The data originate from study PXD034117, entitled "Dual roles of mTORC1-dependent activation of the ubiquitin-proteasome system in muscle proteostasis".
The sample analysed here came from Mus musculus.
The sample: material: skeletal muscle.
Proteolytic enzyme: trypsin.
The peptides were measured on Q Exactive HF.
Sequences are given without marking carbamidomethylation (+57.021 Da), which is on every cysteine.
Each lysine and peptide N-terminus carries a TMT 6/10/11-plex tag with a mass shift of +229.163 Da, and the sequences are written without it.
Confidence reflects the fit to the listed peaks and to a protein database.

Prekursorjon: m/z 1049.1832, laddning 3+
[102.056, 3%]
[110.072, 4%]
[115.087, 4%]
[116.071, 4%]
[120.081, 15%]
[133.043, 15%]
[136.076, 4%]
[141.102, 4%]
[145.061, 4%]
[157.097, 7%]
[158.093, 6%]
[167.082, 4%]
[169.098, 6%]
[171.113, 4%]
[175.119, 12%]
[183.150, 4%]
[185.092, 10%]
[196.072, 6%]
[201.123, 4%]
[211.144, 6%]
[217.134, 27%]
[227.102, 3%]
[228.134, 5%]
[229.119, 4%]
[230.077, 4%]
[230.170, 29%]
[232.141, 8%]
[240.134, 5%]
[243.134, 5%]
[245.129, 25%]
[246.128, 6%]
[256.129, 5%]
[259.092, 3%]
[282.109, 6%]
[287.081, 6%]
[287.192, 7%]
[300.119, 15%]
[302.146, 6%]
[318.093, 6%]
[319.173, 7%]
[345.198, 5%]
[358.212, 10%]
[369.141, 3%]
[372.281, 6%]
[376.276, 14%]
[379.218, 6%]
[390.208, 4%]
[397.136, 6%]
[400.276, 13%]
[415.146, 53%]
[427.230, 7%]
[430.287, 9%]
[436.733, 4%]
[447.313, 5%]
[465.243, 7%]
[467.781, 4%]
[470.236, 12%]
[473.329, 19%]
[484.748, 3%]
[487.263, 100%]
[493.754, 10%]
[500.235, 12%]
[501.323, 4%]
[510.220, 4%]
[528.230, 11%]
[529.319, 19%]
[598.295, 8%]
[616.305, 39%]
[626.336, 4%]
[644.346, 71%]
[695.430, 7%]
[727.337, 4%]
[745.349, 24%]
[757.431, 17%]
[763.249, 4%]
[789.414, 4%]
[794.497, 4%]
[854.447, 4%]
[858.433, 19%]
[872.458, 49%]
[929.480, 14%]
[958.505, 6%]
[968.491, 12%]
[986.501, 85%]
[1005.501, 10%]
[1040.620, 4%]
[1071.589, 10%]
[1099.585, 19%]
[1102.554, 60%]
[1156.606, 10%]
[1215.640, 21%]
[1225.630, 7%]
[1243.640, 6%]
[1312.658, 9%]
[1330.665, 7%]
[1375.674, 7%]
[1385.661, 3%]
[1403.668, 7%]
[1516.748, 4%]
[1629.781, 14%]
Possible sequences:
  GLEDLDGGLGSCLPSDDLPFLEEPASGR 99%
Elemental formula: C132[13C]4H214N33[15N]O49S | Theoretical neutral mass: 3144.5124 Da | Intensity explained: 85% | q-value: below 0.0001
Peak annotations: 175.12 [y1], 232.14 [y2], 319.17 [y3], 390.21 [y4], 487.26 [y5], 616.31 [y6], 745.35 [y7], 858.43 [y8], 1005.50 [y9], 1102.55 [y10], 1215.64 [y11], 1330.67 [y12], 1629.78 [y15], 287.19 [b1], 400.28 [b2], 529.32 [b3], 644.35 [b4], 757.43 [b5], 872.46 [b6], 929.48 [b7], 986.50 [b8], 1099.59 [b9], 1156.61 [b10], 1243.64 [b11], 1403.67 [b12], 1516.75 [b13], 158.09 [y1-NH3], 302.15 [y3-NH3], 470.24 [y5-NH3], 598.30 [y6-H2O], 727.34 [y7-H2O], 1312.66 [y12-H2O], 626.34 [b4-H2O], 854.45 [b6-H2O], 968.49 [b8-H2O], 1225.63 [b11-H2O], 1385.66 [b12-H2O], 372.28 [a2], 501.32 [a3], 958.51 [a8], 1071.59 [a9], 1375.67 [a12], 141.10 [internal PA-CO], 145.06 [internal GS], 157.10 [internal PS-CO], 167.08 [internal PS-H2O], 169.10 [internal PA], 171.11 [internal GL], 183.15 [internal LP-CO], 185.09 [internal PS], 201.12 [internal DL-CO], 211.14 [internal LP], 217.13 [internal PF-CO], 227.10 [internal EP], 228.13 [internal GGL], 229.12 [internal DL], 230.08 [internal DGG], 243.13 [internal LE], 245.13 [internal PF], 256.13 [internal PAS], 259.09 [internal EE], 282.11 [internal PSD-H2O], 300.12 [internal PSD], 318.09 [internal SDD], 358.21 [internal LPF], 415.15 [internal PSDD], 528.23 [internal PSDDL], 102.06 [imm. E], 120.08 [imm. F], 133.04 [imm. C(cam)], 230.17 [tag ion]